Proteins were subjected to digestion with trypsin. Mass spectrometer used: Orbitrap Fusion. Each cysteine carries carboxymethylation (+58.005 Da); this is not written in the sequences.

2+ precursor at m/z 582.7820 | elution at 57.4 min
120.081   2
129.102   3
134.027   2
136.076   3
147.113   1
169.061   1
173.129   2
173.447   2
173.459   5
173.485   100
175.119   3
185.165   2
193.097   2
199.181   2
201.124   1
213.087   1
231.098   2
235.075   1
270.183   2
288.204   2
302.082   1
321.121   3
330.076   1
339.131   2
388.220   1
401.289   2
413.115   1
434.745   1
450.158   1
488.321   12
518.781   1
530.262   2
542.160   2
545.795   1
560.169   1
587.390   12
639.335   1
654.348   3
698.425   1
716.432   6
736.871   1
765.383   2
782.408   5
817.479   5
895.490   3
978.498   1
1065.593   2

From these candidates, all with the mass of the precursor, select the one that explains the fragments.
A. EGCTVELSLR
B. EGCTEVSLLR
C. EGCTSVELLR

Answer: B (EGCTEVSLLR).

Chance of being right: 0.99
Marked peaks:
mz,ion
175.119,y1+
288.204,y2+
401.289,y3+
488.321,y4+
587.390,y5+
716.432,y6+
817.479,y7+
978.498,y8+
698.425,y6-H2O+
169.061,b2-H2O+
330.076,b3-H2O+
560.169,b5-H2O+